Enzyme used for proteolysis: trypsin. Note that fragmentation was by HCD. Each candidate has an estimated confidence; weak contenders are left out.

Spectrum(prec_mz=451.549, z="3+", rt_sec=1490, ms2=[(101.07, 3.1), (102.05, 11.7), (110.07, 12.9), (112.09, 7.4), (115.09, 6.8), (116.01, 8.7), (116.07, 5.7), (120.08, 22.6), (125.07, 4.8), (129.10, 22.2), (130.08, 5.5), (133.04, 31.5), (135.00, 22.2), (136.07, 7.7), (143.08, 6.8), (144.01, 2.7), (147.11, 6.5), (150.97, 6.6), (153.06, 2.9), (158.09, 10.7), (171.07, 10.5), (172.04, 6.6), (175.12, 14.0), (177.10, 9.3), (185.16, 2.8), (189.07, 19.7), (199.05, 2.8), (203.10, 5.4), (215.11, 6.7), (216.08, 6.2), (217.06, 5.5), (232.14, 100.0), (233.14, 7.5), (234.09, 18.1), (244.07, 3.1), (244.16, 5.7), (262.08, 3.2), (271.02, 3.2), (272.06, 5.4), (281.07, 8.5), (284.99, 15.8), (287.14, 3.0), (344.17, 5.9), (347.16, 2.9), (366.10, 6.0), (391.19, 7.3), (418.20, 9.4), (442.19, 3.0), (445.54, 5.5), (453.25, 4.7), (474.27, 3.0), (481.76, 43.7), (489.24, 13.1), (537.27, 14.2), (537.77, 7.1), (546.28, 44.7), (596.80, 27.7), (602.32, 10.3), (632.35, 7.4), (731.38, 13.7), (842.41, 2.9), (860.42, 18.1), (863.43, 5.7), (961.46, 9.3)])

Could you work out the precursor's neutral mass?
Evaluating 3 × (m/z − 1.00728) gives 1351.625 Da.

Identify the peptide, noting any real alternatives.
C[Carbamidomethyl]TEGFRLAADGR
Estimated confidence: very high, 99%

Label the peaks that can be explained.
- immonium E, 102.05
- immonium R-17, 112.09
- internal-AA-28, 115.09
- immonium F, 120.08
- a1, 133.04
- internal-AA, 143.08
- y1-17, 158.09
- y1, 175.12
- y2-17, 215.11
- y2, 232.14
- y2 iso1, 233.14
- a2, 234.09
- b2-18, 244.07
- b2, 262.08
- y3, 347.16
- y4, 418.20
- parent-18^3+, 445.54
- y8^2+, 453.25
- y9^2+, 481.76
- y5, 489.24
- y10-18^2+, 537.27
- y10-17^2+, 537.77
- y10^2+, 546.28
- y11^2+, 596.80
- y6, 602.32

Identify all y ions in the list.
y1, y2, y3, y4, y5, y6, y8, y9, y10 and y11.

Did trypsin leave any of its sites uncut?
Total missed: 1 (after R6).

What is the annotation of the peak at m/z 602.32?
m/z 602.32 represents y6, namely the last 6 residues (LAADGR), charge 1+.